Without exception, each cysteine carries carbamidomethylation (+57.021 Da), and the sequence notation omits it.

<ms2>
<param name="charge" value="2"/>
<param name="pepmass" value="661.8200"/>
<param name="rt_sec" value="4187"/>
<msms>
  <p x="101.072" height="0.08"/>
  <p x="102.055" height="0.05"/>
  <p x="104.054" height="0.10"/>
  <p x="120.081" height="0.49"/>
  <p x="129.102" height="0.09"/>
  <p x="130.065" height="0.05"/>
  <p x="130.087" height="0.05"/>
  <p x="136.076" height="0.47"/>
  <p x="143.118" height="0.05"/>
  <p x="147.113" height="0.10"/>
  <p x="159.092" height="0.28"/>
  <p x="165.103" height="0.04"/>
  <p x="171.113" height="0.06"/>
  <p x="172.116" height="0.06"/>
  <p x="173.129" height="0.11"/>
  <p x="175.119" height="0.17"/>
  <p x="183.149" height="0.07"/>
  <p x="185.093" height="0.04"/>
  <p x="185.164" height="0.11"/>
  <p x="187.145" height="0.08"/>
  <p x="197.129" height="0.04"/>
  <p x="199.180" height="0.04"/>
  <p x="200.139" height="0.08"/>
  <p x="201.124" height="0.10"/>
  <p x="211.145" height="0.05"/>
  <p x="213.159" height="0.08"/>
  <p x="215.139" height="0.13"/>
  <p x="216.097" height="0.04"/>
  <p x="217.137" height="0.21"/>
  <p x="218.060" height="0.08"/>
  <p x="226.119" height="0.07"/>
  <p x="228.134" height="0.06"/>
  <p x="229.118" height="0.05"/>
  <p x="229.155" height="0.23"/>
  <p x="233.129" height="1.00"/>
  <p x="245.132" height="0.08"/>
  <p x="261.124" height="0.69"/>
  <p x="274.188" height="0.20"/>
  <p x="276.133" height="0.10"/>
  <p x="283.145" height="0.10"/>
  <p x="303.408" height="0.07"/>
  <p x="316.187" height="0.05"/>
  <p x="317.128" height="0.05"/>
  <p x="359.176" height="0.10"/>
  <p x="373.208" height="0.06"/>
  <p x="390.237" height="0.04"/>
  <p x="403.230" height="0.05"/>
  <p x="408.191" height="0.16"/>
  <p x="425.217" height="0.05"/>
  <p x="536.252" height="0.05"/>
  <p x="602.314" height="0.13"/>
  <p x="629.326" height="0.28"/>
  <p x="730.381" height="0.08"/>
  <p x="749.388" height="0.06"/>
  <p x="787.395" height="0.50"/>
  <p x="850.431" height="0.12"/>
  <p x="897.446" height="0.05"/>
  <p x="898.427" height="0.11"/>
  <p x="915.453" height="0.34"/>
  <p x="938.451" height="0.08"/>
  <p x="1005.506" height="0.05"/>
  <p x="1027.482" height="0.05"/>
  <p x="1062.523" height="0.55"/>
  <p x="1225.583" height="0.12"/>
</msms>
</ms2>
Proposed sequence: PYFQGTPEEVR, 0.90
Mods: none | Protein match: Pancreatic triacylglycerol lipase (Pnlip, Q6P8U6) | Location: 197-207 | Observed mass: 1321.625 Da | Cleavage: one end was not made by the enzyme | Order not fixed by the main ion series: G5-T6, P7-E8
Marked peaks:
101.072 → imm Q
102.055 → imm E
120.081 → imm F
136.076 → imm Y
175.119 → y_1
201.124 → internal EV-CO
229.118 → internal EV
233.129 → a_2
261.124 → b_2
274.188 → y_2
276.133 → internal FQ
403.230 → y_3
408.191 → b_3
536.252 → b_4
629.326 → y_5
787.395 → y_7
897.446 → y_8-H2O
898.427 → y_8-NH3
915.453 → y_8
1062.523 → y_9
1225.583 → y_10

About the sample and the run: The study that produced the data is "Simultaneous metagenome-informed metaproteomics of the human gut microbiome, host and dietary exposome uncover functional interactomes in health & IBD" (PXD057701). Species in the dataset: Homo sapiens and Mus musculus. The peptides result from digestion with trypsin. How were the ions fragmented? By HCD.